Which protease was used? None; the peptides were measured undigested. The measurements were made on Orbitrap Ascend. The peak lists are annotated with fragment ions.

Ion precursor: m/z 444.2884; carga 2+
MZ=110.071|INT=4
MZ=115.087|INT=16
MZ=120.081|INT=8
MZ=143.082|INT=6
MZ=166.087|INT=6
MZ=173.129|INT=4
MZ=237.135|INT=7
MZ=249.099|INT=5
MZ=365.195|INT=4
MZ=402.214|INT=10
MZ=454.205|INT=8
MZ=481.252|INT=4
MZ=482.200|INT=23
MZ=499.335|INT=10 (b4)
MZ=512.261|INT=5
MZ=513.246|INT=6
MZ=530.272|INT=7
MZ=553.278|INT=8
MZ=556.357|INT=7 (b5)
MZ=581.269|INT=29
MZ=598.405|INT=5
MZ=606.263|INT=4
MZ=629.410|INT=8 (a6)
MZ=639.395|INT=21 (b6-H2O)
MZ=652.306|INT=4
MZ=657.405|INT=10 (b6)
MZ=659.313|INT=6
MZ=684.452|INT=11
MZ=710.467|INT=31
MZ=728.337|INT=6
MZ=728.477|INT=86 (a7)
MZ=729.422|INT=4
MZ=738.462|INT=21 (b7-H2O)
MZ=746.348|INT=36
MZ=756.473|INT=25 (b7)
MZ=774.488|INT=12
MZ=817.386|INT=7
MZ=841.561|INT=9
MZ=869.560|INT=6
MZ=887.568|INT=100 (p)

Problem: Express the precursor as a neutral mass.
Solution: Taking the proton mass 1.00728 off the m/z and then multiplying by 2 gives 886.562 Da.

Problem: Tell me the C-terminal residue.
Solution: Leucine or isoleucine, written L/I.

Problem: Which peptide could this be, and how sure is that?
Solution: {"TRLKGTVL": "95%"}
Further peaks fit a co-eluting peptide: AASEQHVF, 2+, precursor 444.71. Ions: b2 143.082, y1 166.087, y3 402.214, y4 530.272, y5 659.313, y6 746.348, y7 817.386